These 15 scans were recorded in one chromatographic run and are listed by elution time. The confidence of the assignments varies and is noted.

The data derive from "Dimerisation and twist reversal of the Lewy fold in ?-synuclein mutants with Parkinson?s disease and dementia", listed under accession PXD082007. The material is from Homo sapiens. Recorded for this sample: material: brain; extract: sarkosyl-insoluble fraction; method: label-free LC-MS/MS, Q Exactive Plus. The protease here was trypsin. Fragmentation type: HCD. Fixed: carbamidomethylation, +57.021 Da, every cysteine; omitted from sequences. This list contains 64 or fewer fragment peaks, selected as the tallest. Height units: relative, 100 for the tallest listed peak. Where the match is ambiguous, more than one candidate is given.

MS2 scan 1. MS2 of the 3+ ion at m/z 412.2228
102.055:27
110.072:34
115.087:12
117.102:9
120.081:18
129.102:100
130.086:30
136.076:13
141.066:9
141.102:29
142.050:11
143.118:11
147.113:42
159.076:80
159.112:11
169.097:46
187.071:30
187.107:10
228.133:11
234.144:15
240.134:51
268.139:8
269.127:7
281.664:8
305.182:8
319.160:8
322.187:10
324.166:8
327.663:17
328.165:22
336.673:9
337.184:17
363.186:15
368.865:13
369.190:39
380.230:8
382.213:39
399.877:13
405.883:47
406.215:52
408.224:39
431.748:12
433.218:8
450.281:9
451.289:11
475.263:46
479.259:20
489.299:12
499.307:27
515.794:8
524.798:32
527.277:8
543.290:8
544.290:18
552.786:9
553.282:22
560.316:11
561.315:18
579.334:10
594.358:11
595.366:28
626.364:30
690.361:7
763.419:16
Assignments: 147.113 is y1 +K; 234.144 is y2 +S; 305.182 is y3 +A; 489.299 is y5 +AL; 626.364 is y6 +H; 763.419 is y7 +H; 382.213 is y7 2+; 431.748 is y8 2+ +V; 475.263 is y9 2+ +S; 524.798 is y10 2+ +V; 560.316 is y11 2+ +A; 187.071 is b2 +N[Deamidated]A; 129.102 is y1-H2O; 130.086 is y1-NH3; 515.794 is y10-H2O 2+; 159.076 is a2; 406.215 is precursor-H2O 3+; 322.187 is int. HAL; 324.166 is int. SVH; 110.072 is Imm-H
Candidate: N[Deamidated]AVSVHHALASK
Chance of being right: 0.99
Modifications: deamidation on N1; Error: -0.0 ppm; Species: Homo sapiens; Observed mass: 1233.647 Da

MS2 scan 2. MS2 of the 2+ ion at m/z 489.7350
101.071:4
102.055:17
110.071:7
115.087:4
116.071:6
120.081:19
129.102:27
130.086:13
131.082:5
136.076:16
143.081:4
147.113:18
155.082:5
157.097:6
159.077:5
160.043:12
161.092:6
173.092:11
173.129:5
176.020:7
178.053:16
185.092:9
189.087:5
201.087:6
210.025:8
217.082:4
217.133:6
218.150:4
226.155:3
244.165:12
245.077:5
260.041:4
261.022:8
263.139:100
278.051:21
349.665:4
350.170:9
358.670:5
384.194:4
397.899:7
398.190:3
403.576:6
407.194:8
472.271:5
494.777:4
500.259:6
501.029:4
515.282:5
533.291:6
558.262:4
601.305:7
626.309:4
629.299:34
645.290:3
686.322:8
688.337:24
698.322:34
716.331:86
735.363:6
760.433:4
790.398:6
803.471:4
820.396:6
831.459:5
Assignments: 263.139 is y2 +PF; 350.170 is y3 +S; 820.396 is y8; 159.077 is b2 +AS; 500.259 is b6; 629.299 is b7 +E; 716.331 is b8 +S; 358.670 is b8 2+; 407.194 is b9 2+ +P; 698.322 is b8-H2O; 349.665 is b8-H2O 2+; 398.190 is b9-H2O 2+; 131.082 is a2; 601.305 is a7; 688.337 is a8; 157.097 is int. SP-CO; 173.092 is int. AE-CO; 185.092 is int. SP; 189.087 is int. ES-CO; 201.087 is int. AE; 217.082 is int. ES; 102.055 is Imm-E; 120.081 is Imm-F
Candidate: ASGRGAESPF
Chance of being right: 0.98
Modifications: none; Error: -1.2 ppm; Species: Homo sapiens; Observed mass: 977.455 Da

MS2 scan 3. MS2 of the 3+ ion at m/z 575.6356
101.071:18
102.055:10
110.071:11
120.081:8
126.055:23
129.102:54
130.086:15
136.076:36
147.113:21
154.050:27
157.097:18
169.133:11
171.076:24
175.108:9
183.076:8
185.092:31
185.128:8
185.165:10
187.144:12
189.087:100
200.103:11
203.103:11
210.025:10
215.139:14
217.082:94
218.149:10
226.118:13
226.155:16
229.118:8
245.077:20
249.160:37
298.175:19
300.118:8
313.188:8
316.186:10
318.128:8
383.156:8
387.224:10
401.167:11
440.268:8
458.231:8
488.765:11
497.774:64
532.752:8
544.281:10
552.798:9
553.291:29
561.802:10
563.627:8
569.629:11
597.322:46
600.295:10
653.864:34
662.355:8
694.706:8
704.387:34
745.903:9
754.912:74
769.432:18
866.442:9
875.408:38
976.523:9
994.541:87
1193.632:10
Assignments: 147.113 is y1 +K; 440.268 is y3 +RH; 769.432 is y6 +SLE; 994.541 is y8 +PQ; 497.774 is y8 2+; 561.802 is y9 2+ +Q; 1193.632 is y10 +A; 597.322 is y10 2+; 653.864 is y11 2+ +L; 704.387 is y12 2+ +T; 754.912 is y13 2+ +T; 217.082 is b2 +SE; 318.128 is b3 +T; 129.102 is y1-H2O; 130.086 is y1-NH3; 976.523 is y8-H2O; 488.765 is y8-H2O 2+; 552.798 is y9-H2O 2+; 553.291 is y9-NH3 2+; 745.903 is y13-H2O 2+; 300.118 is b3-H2O; 401.167 is b4-H2O; 189.087 is a2; 569.629 is precursor-H2O 3+; 175.108 is int. TT-CO; 185.092 is int. TT-H2O; 185.128 is int. LA; 187.144 is int. TL-CO; 200.103 is int. AQ; 203.103 is int. TT; 215.139 is int. TL; 226.118 is int. QP; 298.175 is int. TTL-H2O; 313.188 is int. LAQ; 316.186 is int. TTL; 387.224 is int. TTLA; 101.071 is Imm-Q; 102.055 is Imm-E; 110.071 is Imm-H
Candidate: SETTLAQPQSLERHK
Chance of being right: 0.99
Modifications: none; Error: -0.2 ppm; Species: Homo sapiens; Observed mass: 1723.885 Da

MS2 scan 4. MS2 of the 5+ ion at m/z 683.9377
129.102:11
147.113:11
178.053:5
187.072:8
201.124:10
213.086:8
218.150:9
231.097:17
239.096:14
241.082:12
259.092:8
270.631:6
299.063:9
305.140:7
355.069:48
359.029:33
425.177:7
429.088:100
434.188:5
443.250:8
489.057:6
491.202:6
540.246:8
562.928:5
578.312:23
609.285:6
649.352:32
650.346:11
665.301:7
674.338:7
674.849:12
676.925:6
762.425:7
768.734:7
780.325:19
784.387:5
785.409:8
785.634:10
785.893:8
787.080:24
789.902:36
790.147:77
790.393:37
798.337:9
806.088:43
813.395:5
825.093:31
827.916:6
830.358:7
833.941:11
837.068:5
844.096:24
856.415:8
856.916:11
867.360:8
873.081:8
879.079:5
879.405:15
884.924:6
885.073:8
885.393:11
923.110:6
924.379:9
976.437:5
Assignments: 147.113 is y1 +K; 218.150 is y2 +A; 578.312 is y6; 649.352 is y7 +A; 762.425 is y8 +L; 785.409 is y18 2+; 833.941 is y19 2+ +P; 787.080 is y27 3+; 806.088 is y28 3+ +G; 825.093 is y29 3+ +G; 844.096 is y30 3+ +G; 259.092 is b2 +EE; 798.337 is b8; 837.068 is b29 3+; 885.073 is b31 3+ +GS; 129.102 is y1-H2O; 201.124 is y2-NH3; 241.082 is b2-H2O; 305.140 is b6-NH3 2+; 665.301 is b7-H2O; 780.325 is b8-H2O; 867.360 is b9-H2O; 434.188 is b9-H2O 2+; 924.379 is b10-H2O; 491.202 is b11-H2O 2+; 231.097 is a2
Candidate: EEPRGGGDSGGGGGGRPNPGPPRAAGPGGGSLASSSVAK with an M+1 precursor
Chance of being right: 0.85
Modifications: none; Species: Homo sapiens; Observed mass: 3414.652 Da (M+1 peak)

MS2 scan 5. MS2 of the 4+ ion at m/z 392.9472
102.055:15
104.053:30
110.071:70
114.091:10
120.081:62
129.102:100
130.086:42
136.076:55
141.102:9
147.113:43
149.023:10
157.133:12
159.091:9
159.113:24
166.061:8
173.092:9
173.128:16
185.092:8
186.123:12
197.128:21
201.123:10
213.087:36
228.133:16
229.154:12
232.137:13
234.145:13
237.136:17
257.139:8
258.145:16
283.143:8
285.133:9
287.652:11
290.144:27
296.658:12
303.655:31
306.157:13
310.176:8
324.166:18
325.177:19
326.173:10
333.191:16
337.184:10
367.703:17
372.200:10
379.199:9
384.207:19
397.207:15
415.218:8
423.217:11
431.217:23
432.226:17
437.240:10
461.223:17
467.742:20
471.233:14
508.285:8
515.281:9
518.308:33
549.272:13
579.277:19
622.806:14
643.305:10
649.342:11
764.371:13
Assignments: 147.113 is y1 +K; 234.145 is y2 +S; 367.703 is y6 2+; 432.226 is y7 2+ +E; 467.742 is y8 2+ +A; 549.272 is y9 2+ +Y; 622.806 is y10 2+ +F; 461.223 is y11 3+ +H; 324.166 is b3 +SVH; 471.233 is b4 +F; 129.102 is y1-H2O; 130.086 is y1-NH3; 201.123 is y4-NH3 2+; 423.217 is y7-H2O 2+; 306.157 is b3-H2O; 159.113 is a2; 102.055 is Imm-E; 110.071 is Imm-H; 120.081 is Imm-F; 136.076 is Imm-Y
Candidate: SVHFYAECRALSK with an M+1 precursor
Chance of being right: 0.99
Modifications: only the fixed ones; Species: Homo sapiens; Observed mass: 1567.760 Da (M+1 peak)

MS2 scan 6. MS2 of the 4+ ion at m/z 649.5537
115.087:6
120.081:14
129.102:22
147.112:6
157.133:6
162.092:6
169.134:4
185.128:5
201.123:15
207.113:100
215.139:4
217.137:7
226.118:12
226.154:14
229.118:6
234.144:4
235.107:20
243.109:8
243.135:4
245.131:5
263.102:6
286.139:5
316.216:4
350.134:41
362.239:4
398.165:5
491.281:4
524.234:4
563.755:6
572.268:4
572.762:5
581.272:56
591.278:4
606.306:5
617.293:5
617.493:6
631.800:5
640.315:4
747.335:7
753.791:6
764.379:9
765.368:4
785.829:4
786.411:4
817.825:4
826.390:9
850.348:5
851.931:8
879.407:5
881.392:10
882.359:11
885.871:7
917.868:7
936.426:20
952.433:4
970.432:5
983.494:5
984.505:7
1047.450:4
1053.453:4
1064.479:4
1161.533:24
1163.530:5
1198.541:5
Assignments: 147.112 is y1 +K; 234.144 is y2 +S; 362.239 is y3 +K; 491.281 is y4 +E; 606.306 is y5 +D; 764.379 is y7 +SA; 879.407 is y8 +D; 936.426 is y9 +G; 1064.479 is y10 +Q; 1161.533 is y11 +P; 581.272 is y11 2+; 631.800 is y12 2+ +T; 881.392 is y17 2+; 235.107 is b2 +SF; 350.134 is b3 +D; 765.368 is b15 2+; 129.102 is y1-H2O; 1047.450 is y10-NH3; 524.234 is y10-NH3 2+; 572.268 is y11-H2O 2+; 572.762 is y11-NH3 2+; 207.113 is a2; 201.123 is int. DL-CO; 226.118 is int. PQ; 226.154 is int. PK; 229.118 is int. DL; 263.102 is int. FD; 286.139 is int. DLG; 398.165 is int. PQGD; 120.081 is Imm-F
Candidate: SFDLGSPKPGDETTPQGDSADEKSK with an M+2 precursor
Chance of being right: 0.85
Could also be: SFDLGSPKPGDETTPQGDSADESKK with an M+2 precursor (0.15)
More than one peptide fits the precursor and some of the fragments.
Modifications: none; Species: Homo sapiens; Observed mass: 2594.186 Da (M+2 peak)

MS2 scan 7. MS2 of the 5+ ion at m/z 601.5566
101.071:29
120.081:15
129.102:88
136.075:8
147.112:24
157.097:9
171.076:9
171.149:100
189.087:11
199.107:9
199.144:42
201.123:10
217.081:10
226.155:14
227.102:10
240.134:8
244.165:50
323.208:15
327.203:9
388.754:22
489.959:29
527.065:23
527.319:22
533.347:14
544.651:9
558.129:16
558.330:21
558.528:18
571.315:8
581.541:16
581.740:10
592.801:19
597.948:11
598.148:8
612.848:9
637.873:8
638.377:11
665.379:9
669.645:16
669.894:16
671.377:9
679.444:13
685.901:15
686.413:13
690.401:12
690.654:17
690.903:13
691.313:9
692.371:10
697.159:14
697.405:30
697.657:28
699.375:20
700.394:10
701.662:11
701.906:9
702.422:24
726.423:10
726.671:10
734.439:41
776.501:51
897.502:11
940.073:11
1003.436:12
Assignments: 147.112 is y1 +K; 244.165 is y2 +P; 679.444 is y6; 776.501 is y7 +P; 388.754 is y7 2+; 685.901 is y12 2+; 734.439 is y13 2+ +P; 489.959 is y13 3+; 940.073 is y17 2+; 702.422 is y19 3+ +PE; 199.144 is b2 +VV; 327.203 is b3 +Q; 897.502 is b8; 544.651 is b15 3+; 129.102 is y1-H2O; 226.155 is y2-H2O; 171.149 is a2; 323.208 is int. KPP; 533.347 is int. PPKPI; 692.371 is int. PPLQQQ; 101.071 is Imm-Q
Candidate: VVQKEQGKPEGIIKPPLQQQPPKPIPK with an M+2 precursor
Chance of being right: 0.90
Modifications: none; Species: Homo sapiens; Observed mass: 3002.747 Da (M+2 peak)

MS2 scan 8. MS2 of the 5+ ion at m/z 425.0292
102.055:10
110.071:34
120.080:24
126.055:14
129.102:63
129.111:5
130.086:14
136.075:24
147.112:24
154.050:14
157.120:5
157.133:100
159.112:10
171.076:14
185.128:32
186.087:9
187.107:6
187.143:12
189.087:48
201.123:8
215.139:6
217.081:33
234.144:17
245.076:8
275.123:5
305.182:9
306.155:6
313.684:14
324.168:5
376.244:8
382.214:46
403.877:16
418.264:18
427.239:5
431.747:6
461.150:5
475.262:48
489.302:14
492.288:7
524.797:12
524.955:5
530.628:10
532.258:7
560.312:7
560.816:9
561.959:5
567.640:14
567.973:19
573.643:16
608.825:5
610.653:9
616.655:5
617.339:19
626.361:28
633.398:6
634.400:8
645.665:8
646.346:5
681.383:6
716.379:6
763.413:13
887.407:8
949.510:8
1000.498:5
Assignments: 147.112 is y1 +K; 234.144 is y2 +S; 305.182 is y3 +A; 418.264 is y4 +L; 489.302 is y5 +A; 626.361 is y6 +H; 313.684 is y6 2+; 763.413 is y7 +H; 382.214 is y7 2+; 431.747 is y8 2+ +V; 949.510 is y9 +S; 475.262 is y9 2+; 524.797 is y10 2+ +V; 560.312 is y11 2+ +A; 617.339 is y12 2+ +N; 681.383 is y13 2+ +K; 492.288 is y14 3+ +L; 530.628 is y15 3+ +D; 573.643 is y16 3+ +E; 616.655 is y17 3+ +E; 645.665 is y18 3+ +S; 185.128 is b2 +AL; 1000.498 is b9; 129.102 is y1-H2O; 130.086 is y1-NH3; 201.123 is y4-NH3 2+; 608.825 is y12-NH3 2+; 157.133 is a2; 159.112 is int. VS-CO; 186.087 is int. NA; 187.107 is int. VS; 189.087 is int. SE-CO; 217.081 is int. SE; 245.076 is int. ED; 275.123 is int. HH; 306.155 is int. SVH-H2O; 324.168 is int. SVH; 461.150 is int. SEED; 102.055 is Imm-E; 110.071 is Imm-H; 560.816 is y11 2+ M+1
Candidate: ALSEEDLKNAVSVHHALASK with an M+2 precursor
Chance of being right: 0.99
Modifications: none; Species: Homo sapiens; Observed mass: 2120.110 Da (M+2 peak)

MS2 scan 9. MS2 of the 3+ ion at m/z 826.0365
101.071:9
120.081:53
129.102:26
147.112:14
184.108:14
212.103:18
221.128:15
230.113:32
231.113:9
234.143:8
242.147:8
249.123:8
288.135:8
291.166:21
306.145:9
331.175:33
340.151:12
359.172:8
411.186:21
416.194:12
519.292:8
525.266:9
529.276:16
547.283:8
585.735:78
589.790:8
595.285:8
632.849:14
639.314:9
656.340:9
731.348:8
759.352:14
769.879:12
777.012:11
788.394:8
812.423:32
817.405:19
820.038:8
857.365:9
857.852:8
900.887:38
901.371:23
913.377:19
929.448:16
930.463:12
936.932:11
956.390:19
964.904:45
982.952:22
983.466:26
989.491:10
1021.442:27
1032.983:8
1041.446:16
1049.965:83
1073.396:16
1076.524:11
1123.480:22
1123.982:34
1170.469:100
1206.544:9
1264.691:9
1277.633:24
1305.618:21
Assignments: 147.112 is y1 +K; 234.143 is y2 +S; 291.166 is y3 +G; 525.266 is y5 +SF; 639.314 is y6 +N; 913.377 is y8 +NC; 1073.396 is y9 +C; 1170.469 is y10 +P; 585.735 is y10 2+; 857.365 is y15 2+; 900.887 is y16 2+ +S; 964.904 is y17 2+ +Q; 1021.442 is y18 2+ +L; 1049.965 is y19 2+ +G; 1123.480 is y20 2+ +F; 230.113 is b3 +AGT; 547.283 is b6 +FGL; 1305.618 is b13; 129.102 is y1-H2O; 956.390 is y17-NH3 2+; 1041.446 is y19-NH3 2+; 212.103 is b3-H2O; 359.172 is b4-H2O; 416.194 is b5-H2O; 529.276 is b6-H2O; 595.285 is b12-NH3 2+; 101.071 is a2; 519.292 is a6; 1277.633 is a13; 820.038 is precursor-NH3 3+; 221.128 is int. TF-CO; 231.113 is int. TF-H2O; 242.147 is int. LQ; 249.123 is int. TF; 288.135 is int. GTF-H2O; 306.145 is int. GTF; 120.081 is Imm-F; 1123.982 is y20 2+ M+1
Candidate: AGTFGLQSARGCVPCNCNSFGSK with an M+1 precursor
Chance of being right: 0.99
Modifications: only the fixed ones; Species: Homo sapiens; Observed mass: 2475.088 Da (M+1 peak)

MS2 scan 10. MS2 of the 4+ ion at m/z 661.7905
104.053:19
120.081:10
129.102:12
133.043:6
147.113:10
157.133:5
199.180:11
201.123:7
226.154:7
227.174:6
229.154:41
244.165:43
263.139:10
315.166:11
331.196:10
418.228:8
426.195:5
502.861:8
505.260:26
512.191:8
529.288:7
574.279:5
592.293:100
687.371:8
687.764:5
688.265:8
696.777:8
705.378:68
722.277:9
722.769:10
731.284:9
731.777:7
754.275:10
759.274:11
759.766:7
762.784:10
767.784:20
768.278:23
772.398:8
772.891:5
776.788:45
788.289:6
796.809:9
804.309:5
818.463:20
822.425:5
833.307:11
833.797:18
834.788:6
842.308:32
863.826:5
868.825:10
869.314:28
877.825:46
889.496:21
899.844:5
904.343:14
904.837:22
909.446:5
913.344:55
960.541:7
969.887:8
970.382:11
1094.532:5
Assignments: 147.113 is y1 +K; 244.165 is y2 +P; 331.196 is y3 +S; 418.228 is y4 +S; 505.260 is y5 +S; 592.293 is y6 +S; 705.378 is y7 +L; 818.463 is y8 +L; 889.496 is y9 +A; 960.541 is y10 +A; 696.777 is b11 2+; 776.788 is b12 2+ +C; 842.308 is b13 2+ +M; 877.825 is b14 2+ +A; 913.344 is b15 2+ +A; 969.887 is b16 2+ +L; 129.102 is y1-H2O; 226.154 is y2-H2O; 574.279 is y6-H2O; 687.371 is y7-H2O; 687.764 is b11-H2O 2+; 688.265 is b11-NH3 2+; 767.784 is b12-H2O 2+; 768.278 is b12-NH3 2+; 833.307 is b13-H2O 2+; 833.797 is b13-NH3 2+; 868.825 is b14-H2O 2+; 869.314 is b14-NH3 2+; 904.343 is b15-H2O 2+; 904.837 is b15-NH3 2+; 199.180 is int. LL-CO; 201.123 is int. LS; 227.174 is int. LL; 104.053 is Imm-M; 120.081 is Imm-F; 133.043 is Imm-C(cam); 970.382 is b16 2+ M+1
Candidate: QTECGHRFCESCMAALLSSSSPK with an M+1 precursor
Chance of being right: 0.99
Modifications: only the fixed ones; Species: Homo sapiens; Observed mass: 2643.133 Da (M+1 peak)

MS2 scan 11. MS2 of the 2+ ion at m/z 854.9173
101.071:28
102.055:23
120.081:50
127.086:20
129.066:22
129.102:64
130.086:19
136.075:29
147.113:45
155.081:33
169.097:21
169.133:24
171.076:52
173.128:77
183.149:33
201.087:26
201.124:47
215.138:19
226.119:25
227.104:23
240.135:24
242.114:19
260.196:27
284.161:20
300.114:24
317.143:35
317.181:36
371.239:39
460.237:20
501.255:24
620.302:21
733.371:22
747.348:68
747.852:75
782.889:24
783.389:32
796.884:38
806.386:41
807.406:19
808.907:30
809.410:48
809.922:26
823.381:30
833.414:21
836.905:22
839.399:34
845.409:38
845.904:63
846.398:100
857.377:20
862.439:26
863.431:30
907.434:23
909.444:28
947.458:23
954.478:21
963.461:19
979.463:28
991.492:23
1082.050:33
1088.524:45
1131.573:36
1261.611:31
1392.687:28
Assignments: 215.138 is y2 +VP; 371.239 is y3 +R; 862.439 is y7; 991.492 is y8 +E; 1088.524 is y9 +P; 317.143 is b2 +CR; 620.302 is b5 +GVF; 846.398 is b7 +PE; 747.348 is b12 2+; 796.884 is b13 2+ +V; 300.114 is b2-NH3; 845.409 is precursor-H2O 2+; 845.904 is precursor-NH3 2+; 102.055 is Imm-E; 120.081 is Imm-F; 747.852 is b12 2+ M+1
Candidate: CRGVFPENFTERVP with an M+1 precursor
Chance of being right: 0.99
Modifications: only the fixed ones; Species: Homo sapiens; Observed mass: 1707.820 Da (M+1 peak)

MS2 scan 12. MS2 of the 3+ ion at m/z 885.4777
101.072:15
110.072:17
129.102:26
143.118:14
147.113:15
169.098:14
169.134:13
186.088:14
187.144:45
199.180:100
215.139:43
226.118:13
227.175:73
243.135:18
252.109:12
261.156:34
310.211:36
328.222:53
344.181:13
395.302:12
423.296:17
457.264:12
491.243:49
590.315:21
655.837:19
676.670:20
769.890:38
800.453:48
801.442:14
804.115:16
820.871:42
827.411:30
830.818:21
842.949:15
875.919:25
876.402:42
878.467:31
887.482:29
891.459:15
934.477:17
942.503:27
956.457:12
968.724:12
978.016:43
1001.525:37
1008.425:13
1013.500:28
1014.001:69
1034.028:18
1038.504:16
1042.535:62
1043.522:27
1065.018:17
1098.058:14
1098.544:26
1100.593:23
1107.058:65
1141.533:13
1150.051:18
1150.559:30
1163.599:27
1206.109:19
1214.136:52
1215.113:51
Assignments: 147.113 is y1 +K; 261.156 is y2 +N; 491.243 is y4 +TE; 590.315 is y5 +V; 800.453 is y7 +PI; 887.482 is y8 +S; 1001.525 is y9 +N; 1100.593 is y10 +V; 842.949 is y15 2+; 878.467 is y16 2+ +A; 942.503 is y17 2+ +Q; 978.016 is y18 2+ +A; 1042.535 is y19 2+ +E; 1107.058 is y20 2+ +E; 1163.599 is y21 2+ +L; 1214.136 is y22 2+ +T; 227.175 is b2 +LL; 328.222 is b3 +T; 129.102 is y1-H2O; 1034.028 is y19-NH3 2+; 1098.058 is y20-H2O 2+; 1098.544 is y20-NH3 2+; 310.211 is b3-H2O; 423.296 is b4-H2O; 199.180 is a2; 187.144 is int. LT-CO; 215.139 is int. LT; 243.135 is int. LE; 344.181 is int. TLE; 457.264 is int. LTLE; 101.072 is Imm-Q
Candidate: LLTLEEAQARTQAQVNSPIVTENK with an M+1 precursor
Chance of being right: 0.99
Modifications: none; Species: Homo sapiens; Observed mass: 2653.411 Da (M+1 peak)

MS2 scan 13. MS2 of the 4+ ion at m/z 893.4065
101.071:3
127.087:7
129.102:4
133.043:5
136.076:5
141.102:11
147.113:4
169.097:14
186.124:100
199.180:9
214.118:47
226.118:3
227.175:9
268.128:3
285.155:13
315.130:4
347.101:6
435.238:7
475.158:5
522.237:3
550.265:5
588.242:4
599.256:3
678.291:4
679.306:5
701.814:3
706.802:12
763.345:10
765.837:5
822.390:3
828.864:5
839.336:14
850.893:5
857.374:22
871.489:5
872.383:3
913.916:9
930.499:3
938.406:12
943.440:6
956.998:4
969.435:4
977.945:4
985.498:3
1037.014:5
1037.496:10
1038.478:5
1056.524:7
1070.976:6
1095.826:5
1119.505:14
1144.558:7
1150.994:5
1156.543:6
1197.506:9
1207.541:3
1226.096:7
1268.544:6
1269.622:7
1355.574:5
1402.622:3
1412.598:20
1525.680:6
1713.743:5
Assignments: 147.113 is y1 +K; 435.238 is y3 +CK; 550.265 is y4 +D; 679.306 is y5 +E; 839.336 is y6 +C; 938.406 is y7 +V; 1197.506 is y9 +CV; 599.256 is y9 2+; 1268.544 is y10 +A; 1355.574 is y11 +S; 678.291 is y11 2+; 1412.598 is y12 +G; 706.802 is y12 2+; 1525.680 is y13 +L; 763.345 is y13 2+; 828.864 is y14 2+ +M; 1713.743 is y15 +G; 857.374 is y15 2+; 913.916 is y16 2+ +L; 977.945 is y17 2+ +Q; 1070.976 is y19 2+ +GE; 1150.994 is y20 2+ +C; 1207.541 is y21 2+ +L; 1038.478 is y27 3+; 1095.826 is y29 3+ +GD; 1119.505 is y30 3+ +A; 214.118 is b2 +NV; 285.155 is b3 +A; 522.237 is b10 2+; 1156.543 is b11 +I; 129.102 is y1-H2O; 969.435 is y17-NH3 2+; 268.128 is b3-NH3; 186.124 is a2; 199.180 is int. IL-CO; 227.175 is int. IL; 315.130 is int. GEQ; 347.101 is int. CGE; 475.158 is int. CGEQ; 101.071 is Imm-Q; 133.043 is Imm-C(cam)
Candidate: NVAGDGVNRCILCGEQLGMLGSACVVCEDCKK with an M+1 precursor
Chance of being right: 0.99
Modifications: only the fixed ones; Species: Homo sapiens; Observed mass: 3569.597 Da (M+1 peak)

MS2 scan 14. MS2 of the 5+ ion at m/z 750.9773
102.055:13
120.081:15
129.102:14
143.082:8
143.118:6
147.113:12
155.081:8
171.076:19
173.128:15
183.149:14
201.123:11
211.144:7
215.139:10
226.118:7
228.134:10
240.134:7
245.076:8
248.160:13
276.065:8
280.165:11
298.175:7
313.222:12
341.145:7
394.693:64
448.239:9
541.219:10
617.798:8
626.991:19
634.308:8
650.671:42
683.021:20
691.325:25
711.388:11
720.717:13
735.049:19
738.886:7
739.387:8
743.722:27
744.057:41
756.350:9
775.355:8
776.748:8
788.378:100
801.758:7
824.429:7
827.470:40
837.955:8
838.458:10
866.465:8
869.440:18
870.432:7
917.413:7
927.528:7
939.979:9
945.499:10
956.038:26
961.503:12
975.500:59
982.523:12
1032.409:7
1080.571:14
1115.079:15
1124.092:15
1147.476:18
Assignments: 147.113 is y1 +K; 248.160 is y2 +T; 448.239 is y4 +AE; 634.308 is y6 +GE; 691.325 is y7 +G; 788.378 is y8 +P; 394.693 is y8 2+; 917.413 is y9 +E; 1147.476 is y11 +DD; 738.886 is b13 2+; 837.955 is b15 2+ +VV; 866.465 is b16 2+ +G; 939.979 is b17 2+ +M[Oxidation]; 626.991 is b17 3+; 975.500 is b18 2+ +A; 650.671 is b18 3+; 683.021 is b19 3+ +P; 1080.571 is b20 2+ +L; 720.717 is b20 3+; 1124.092 is b21 2+ +S; 801.758 is b23 3+ +VG; 129.102 is y1-H2O; 1115.079 is b21-H2O 2+; 155.081 is int. PG; 173.128 is int. LS-CO; 183.149 is int. PL-CO; 201.123 is int. LS; 211.144 is int. PL; 228.134 is int. NL; 245.076 is int. ED; 280.165 is int. PLS-H2O; 298.175 is int. PLS; 341.145 is int. EPGG; 102.055 is Imm-E; 739.387 is b13 2+ M+1; 838.458 is b15 2+ M+1
Candidate: TNLEDVGRRLGQHVVGM[Oxidation]APLSVGSLDDEPGGEAETK with an M+1 precursor
Chance of being right: 0.90
Modifications: oxidation on M17; Species: Homo sapiens; Observed mass: 3749.850 Da (M+1 peak)

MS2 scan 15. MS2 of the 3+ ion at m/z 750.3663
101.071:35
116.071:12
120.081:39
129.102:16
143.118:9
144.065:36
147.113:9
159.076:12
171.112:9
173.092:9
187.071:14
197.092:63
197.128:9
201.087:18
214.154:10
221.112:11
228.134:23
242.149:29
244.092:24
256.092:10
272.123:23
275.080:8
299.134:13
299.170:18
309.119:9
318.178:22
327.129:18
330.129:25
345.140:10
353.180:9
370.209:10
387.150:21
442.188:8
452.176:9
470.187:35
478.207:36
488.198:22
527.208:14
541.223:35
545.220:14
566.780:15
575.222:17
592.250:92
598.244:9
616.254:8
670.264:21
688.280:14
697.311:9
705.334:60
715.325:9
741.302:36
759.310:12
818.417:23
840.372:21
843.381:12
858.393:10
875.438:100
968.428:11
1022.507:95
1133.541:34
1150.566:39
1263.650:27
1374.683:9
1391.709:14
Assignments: -
Candidate: unidentified
Observed mass: 2248.077 Da